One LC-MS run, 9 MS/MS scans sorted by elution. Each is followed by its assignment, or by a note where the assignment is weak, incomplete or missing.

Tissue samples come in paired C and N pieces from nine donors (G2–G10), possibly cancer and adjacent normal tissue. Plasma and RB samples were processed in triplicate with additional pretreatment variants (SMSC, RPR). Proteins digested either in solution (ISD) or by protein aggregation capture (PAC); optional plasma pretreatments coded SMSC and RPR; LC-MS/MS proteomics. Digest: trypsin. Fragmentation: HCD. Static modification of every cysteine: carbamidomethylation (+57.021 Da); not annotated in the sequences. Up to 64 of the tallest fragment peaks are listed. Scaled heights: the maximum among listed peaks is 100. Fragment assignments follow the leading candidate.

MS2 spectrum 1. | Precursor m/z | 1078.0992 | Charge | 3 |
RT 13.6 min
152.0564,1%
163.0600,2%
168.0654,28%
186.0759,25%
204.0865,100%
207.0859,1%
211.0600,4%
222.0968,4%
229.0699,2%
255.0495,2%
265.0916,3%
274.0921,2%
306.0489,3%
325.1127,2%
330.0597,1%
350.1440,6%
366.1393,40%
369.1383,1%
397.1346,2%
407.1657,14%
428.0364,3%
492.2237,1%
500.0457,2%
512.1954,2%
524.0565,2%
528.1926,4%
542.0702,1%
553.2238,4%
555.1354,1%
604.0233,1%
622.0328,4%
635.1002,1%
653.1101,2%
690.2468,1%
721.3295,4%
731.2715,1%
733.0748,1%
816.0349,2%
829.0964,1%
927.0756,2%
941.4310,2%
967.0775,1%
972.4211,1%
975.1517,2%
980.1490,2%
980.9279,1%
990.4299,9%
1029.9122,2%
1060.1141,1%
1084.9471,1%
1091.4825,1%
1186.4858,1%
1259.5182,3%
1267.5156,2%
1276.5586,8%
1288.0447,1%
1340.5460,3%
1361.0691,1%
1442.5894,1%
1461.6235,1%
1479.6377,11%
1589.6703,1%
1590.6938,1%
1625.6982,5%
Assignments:
  168.07 HexNAc-2H2O
  186.08 HexNAc-H2O
  204.09 HexNAc
  366.14 HexHexNAc
  492.22 y4
  512.20 HexHexNAcFuc
  528.19 Hex2HexNAc
  721.33 y7
  972.42 y10-H2O
  990.43 y10
  1084.95 Y5++
  1091.48 y11
  1276.56 Y0
  1479.64 Y1
  1625.70 Y1+Fuc
Putative peptide: NATPGDTGAGCQK carrying about 1956 Da of N-glycan of unsettled composition - fairly confident

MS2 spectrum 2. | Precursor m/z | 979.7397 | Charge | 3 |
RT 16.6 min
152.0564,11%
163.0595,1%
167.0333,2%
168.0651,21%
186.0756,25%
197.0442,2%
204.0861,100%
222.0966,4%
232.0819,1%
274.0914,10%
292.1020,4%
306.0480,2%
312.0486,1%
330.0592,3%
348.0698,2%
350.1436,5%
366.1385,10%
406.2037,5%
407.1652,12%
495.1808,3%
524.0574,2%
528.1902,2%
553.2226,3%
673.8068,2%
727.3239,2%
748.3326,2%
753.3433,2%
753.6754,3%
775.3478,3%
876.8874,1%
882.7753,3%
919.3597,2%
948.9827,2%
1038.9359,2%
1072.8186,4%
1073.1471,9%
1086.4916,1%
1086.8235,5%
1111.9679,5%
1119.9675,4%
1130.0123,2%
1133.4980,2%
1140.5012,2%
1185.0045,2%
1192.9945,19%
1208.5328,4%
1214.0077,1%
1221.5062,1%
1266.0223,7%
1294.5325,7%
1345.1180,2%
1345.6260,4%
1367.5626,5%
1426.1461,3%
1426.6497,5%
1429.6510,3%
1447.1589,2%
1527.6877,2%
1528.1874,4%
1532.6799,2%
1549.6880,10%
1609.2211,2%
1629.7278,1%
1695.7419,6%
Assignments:
  168.07 HexNAc-2H2O
  186.08 HexNAc-H2O
  204.09 HexNAc
  366.14 HexHexNAc
  406.20 y4
  528.19 Hex2HexNAc
  673.81 Y0++
  775.35 Y1++
  876.89 Y2++
  919.36 y8
  1038.94 Y4++
  1119.97 Y5++
  1133.50 y10
  1549.69 Y1
  1695.74 Y1+Fuc
Putative peptide: NVTLHCTDGSSR, glycosylated (about 1591 Da of glycan, composition uncertain) - fairly confident

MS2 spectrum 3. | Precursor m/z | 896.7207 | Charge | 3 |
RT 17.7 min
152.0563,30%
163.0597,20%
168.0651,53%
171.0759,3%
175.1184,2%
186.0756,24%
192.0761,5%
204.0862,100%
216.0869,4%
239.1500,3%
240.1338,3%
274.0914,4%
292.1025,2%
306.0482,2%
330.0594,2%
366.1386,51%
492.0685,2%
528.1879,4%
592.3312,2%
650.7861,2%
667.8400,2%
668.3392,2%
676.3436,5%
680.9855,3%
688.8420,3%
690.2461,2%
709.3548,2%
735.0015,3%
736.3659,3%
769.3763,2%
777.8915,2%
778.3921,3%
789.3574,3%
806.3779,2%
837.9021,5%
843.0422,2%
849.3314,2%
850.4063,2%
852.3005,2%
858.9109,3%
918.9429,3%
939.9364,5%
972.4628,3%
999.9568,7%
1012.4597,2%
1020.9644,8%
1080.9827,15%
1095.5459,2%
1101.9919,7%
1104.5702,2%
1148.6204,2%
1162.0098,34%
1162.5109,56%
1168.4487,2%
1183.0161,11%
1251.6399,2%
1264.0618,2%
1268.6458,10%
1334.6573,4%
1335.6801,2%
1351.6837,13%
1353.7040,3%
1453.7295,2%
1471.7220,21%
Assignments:
  168.07 HexNAc-2H2O
  186.08 HexNAc-H2O
  204.09 HexNAc
  366.14 HexHexNAc
  528.19 Hex2HexNAc
  592.33 y5
  736.37 Y1++
  806.38 b7
  837.90 Y2++
  918.94 Y3++
  999.96 Y4++
  1080.98 Y5++
  1268.65 Y0
  1471.72 Y1
Putative peptide: NTTFNVESTKK with an N-glycan of about 1419 Da, composition not settled - fairly confident

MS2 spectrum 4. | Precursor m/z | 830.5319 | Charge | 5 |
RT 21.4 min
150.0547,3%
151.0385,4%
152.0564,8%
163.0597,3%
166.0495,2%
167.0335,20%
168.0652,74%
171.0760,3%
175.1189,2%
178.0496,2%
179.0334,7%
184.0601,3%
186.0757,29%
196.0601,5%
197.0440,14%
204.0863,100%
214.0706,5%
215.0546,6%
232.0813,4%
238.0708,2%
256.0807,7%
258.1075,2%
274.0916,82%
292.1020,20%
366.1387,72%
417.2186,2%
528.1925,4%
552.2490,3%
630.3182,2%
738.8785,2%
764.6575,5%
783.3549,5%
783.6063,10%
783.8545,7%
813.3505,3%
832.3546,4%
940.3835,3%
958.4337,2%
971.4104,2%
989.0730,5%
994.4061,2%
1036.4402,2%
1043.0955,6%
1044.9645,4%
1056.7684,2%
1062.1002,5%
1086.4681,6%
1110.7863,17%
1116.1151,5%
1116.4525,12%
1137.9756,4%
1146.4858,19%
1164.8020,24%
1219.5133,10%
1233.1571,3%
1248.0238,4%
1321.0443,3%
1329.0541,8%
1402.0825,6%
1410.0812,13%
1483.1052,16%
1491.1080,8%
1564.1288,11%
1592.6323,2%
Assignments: no assignments
Putative peptide: no confident match

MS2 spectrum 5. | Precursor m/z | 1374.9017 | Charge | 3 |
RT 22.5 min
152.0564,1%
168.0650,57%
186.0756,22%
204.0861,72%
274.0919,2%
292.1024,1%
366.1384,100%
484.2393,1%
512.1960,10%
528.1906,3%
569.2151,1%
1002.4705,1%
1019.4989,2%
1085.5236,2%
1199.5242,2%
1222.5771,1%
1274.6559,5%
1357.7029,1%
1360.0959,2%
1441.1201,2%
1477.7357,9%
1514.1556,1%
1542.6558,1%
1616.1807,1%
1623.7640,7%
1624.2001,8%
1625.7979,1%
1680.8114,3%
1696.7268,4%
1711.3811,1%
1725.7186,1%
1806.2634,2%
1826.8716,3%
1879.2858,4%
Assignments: no assignments
Putative peptide: no confident match

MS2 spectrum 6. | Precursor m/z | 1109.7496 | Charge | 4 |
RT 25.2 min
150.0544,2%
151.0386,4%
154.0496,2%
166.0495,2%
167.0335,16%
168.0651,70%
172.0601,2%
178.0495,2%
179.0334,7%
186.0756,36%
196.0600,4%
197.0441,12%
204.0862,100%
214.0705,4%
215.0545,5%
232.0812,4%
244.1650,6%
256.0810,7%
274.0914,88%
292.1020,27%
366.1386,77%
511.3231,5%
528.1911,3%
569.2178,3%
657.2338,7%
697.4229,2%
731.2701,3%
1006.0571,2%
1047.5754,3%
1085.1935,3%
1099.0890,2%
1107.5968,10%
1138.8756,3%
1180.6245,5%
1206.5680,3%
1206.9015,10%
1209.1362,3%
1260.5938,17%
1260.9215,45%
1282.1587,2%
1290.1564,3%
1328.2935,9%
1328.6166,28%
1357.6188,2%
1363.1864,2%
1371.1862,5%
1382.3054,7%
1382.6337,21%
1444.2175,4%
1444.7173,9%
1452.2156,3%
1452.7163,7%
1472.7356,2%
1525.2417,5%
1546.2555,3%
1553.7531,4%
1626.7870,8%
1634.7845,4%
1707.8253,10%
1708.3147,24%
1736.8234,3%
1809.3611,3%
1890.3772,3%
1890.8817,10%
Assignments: no assignments
Putative peptide: no reliable match

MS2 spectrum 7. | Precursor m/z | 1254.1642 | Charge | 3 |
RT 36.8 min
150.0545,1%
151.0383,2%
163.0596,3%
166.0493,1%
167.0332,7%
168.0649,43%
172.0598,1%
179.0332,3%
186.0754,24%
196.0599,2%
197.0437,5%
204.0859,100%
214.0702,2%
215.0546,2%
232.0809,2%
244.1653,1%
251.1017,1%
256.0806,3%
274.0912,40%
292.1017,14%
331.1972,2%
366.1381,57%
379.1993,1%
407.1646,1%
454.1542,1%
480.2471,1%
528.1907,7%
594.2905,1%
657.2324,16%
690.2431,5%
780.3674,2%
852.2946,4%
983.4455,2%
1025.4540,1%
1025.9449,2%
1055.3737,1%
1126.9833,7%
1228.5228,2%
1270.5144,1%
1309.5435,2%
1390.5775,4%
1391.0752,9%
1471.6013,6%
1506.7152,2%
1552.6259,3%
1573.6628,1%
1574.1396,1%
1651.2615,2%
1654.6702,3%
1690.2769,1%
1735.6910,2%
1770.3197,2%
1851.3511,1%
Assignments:
  168.06 HexNAc-2H2O
  186.08 HexNAc-H2O
  204.09 HexNAc
  251.10 a2
  274.09 NeuAc-H2O
  292.10 NeuAc
  366.14 HexHexNAc
  379.20 y3
  480.25 y4
  528.19 Hex2HexNAc
  594.29 y5
  657.23 HexHexNAcNeuAc
  780.37 y6
  1126.98 Y1++
  1228.52 Y2++
  1270.51 b11
  1309.54 Y3++
  1390.58 Y4++
  1391.08 Y4++ iso1
  1471.60 Y5++
  1552.63 b13-H2O
  1654.67 b14-NH3
Putative peptide: DYGSQEDFTQVWN(+1710.60)TTMK - fairly confident
PTMs: an N-glycan of composition HexNAc3Hex5NeuAc1 on N13
Cleavages seen: 4 of 16
Order taken from the database: D1-V11, T15-K17

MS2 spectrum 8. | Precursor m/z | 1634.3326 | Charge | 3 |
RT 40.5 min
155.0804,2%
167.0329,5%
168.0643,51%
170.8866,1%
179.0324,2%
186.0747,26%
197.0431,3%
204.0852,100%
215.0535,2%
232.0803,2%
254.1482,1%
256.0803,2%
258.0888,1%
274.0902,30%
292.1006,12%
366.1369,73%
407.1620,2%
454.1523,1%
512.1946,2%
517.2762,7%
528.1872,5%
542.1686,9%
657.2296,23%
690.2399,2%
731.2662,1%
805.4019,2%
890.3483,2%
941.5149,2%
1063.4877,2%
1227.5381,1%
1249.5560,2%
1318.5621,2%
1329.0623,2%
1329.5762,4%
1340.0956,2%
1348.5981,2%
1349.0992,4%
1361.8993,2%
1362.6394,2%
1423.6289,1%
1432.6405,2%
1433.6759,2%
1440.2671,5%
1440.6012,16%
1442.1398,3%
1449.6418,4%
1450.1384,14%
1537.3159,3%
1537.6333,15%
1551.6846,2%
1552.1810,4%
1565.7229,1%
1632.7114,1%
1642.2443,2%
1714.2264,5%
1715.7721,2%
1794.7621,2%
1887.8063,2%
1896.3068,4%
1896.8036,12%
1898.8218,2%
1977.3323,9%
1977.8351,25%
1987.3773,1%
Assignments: no assignments
Putative peptide: unassigned

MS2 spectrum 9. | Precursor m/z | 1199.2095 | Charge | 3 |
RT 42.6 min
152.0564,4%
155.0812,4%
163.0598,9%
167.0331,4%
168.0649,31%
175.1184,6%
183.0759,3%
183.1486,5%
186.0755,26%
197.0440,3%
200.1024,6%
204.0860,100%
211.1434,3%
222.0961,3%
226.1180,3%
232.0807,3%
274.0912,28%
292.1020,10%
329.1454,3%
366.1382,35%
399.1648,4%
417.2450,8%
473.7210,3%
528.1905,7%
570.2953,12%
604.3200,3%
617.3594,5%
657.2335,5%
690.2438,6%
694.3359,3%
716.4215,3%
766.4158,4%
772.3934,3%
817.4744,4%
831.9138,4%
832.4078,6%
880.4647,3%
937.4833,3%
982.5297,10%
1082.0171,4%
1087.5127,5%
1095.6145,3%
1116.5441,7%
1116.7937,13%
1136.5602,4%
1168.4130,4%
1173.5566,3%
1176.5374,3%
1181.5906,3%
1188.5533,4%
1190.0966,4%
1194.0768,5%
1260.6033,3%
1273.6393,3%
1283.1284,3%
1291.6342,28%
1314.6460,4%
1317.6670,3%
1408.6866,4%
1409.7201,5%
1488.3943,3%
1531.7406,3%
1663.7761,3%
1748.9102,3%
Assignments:
  168.06 HexNAc-2H2O
  175.12 y1
  186.08 HexNAc-H2O
  204.09 HexNAc
  366.14 HexHexNAc
  417.25 y3
  528.19 Hex2HexNAc
  617.36 y5
  716.42 y6
  817.47 y7
  1173.56 b11
  1190.10 Y0++
  1291.63 Y1++
  1663.78 b15
  1748.91 y15-H2O
Putative peptide: DLNGNVFQDAVFNQTVTVIER plus an N-glycan near 1216 Da; its composition is open - fairly confident